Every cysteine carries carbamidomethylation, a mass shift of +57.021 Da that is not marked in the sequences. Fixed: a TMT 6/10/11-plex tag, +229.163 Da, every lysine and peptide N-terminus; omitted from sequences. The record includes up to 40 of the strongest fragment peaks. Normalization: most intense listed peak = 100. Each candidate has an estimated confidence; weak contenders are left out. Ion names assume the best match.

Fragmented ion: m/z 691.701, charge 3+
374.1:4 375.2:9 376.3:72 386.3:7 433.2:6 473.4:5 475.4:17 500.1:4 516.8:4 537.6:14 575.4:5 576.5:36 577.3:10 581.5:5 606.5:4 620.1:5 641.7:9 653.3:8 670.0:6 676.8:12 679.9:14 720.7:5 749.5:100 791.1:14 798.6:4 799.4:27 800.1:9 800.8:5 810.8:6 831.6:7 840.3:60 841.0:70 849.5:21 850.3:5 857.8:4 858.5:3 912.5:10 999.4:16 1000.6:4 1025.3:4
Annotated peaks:
y1	376.3
y2	475.4
y3	576.5
y7²⁺	537.6
y8²⁺	581.5
b2	473.4
b5	798.6
b6	912.5
b7	999.4
b11²⁺	749.5
b12²⁺	800.1
b12-H2O²⁺	791.1
y3+i	577.3
b7+i	1000.6
Interpretation: ENPPMNSPCQITVK (very high, 99%)
Formula: C83[13C]8H151N21[15N]2O27S2
Monoisotopic mass: 2072.0800 Da
Share of listed intensity explained: 50%
Backbone bonds with an ion: 7 of 13
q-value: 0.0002
Organism: Homo sapiens

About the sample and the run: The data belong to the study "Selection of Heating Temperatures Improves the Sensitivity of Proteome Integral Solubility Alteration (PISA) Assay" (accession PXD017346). Sample species: Homo sapiens. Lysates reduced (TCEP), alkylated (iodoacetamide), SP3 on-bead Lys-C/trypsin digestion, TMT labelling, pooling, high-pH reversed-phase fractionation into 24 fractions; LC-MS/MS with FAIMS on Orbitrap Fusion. Recorded for this sample: material: cell line lysate. For digestion, trypsin was used. Spectra from Orbitrap Fusion, fragmentation method CID. Fragment masses are of low resolution, good to about 0.5 m/z.